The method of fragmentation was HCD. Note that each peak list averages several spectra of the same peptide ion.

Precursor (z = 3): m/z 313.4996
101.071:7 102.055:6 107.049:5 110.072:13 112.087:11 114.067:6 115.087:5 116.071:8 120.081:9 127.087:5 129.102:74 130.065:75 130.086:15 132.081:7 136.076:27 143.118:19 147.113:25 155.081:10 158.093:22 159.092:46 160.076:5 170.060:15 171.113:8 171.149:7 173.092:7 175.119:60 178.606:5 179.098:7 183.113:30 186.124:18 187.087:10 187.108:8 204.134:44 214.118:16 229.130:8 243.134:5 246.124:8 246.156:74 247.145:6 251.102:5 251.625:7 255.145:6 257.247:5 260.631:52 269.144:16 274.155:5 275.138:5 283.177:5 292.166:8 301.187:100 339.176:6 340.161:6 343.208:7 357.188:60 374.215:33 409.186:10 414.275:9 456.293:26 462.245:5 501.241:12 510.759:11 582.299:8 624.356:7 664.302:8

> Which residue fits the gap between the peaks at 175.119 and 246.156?
The distance between the peaks is 71.037, which fits the residue mass of alanine (A), 71.037.

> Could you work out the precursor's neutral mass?
The calculation (m/z − 1.00728) × 3 returns 937.477 Da.

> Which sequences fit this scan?
KYSWQAR 0.99

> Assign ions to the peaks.
101.071: Q immonium, 112.087: R-NH3 immonium, 136.076: Y immonium, 158.093: y1-NH3, 159.092: W immonium, 175.119: y1, 179.098: y3-NH3^2, 229.130: y2-NH3, 246.156: y2, 274.155: b2-H2O, 275.138: b2-NH3, 292.166: b2, 357.188: y3-NH3, 374.215: y3

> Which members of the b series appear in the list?
b2.

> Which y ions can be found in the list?
y1, y2 and y3.

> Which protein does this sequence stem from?
Aerobic glycerol-3-phosphate dehydrogenase (glpD, P13035), residues 194 to 200.